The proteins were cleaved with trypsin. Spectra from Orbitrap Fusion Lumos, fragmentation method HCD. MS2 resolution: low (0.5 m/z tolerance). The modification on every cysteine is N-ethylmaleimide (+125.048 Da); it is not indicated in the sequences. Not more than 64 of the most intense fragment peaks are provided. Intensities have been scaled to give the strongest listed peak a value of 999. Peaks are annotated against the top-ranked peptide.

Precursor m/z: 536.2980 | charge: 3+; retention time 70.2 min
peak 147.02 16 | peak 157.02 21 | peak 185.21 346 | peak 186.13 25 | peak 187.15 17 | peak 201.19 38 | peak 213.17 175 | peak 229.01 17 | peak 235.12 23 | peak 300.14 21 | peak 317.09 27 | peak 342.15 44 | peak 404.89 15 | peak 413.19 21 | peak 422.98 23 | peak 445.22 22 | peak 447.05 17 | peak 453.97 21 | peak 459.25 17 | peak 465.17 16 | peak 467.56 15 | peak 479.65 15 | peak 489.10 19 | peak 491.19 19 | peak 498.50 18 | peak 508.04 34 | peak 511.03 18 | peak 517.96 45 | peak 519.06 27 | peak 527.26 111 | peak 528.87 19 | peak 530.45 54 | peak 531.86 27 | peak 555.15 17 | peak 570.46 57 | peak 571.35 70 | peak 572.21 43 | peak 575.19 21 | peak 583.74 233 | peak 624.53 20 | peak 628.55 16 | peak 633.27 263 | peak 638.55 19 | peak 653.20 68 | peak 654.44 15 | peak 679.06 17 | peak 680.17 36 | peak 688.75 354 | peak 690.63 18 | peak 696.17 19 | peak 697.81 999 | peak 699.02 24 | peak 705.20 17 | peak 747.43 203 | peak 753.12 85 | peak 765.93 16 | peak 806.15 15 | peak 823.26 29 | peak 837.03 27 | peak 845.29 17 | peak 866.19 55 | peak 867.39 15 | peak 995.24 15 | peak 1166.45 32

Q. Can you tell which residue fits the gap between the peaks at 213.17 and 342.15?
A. The spacing of 128.98 matches glutamate (E), whose residue mass is 129.04.

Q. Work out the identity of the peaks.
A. 697.81 -> y13²⁺, 688.75 -> y13-H2O²⁺, 185.21 -> a2, 633.27 -> y12²⁺, 583.74 -> y11²⁺, 747.43 -> y14²⁺, 213.17 -> b2, 753.12 -> y7, 866.19 -> y8, 530.45 -> precursor-H2O³⁺, 342.15 -> b3, 1166.45 -> y11, 317.09 -> y3, 300.14 -> y3-NH3

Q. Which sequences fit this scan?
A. LVEVGNEIGHELGIK (prob. 0.99)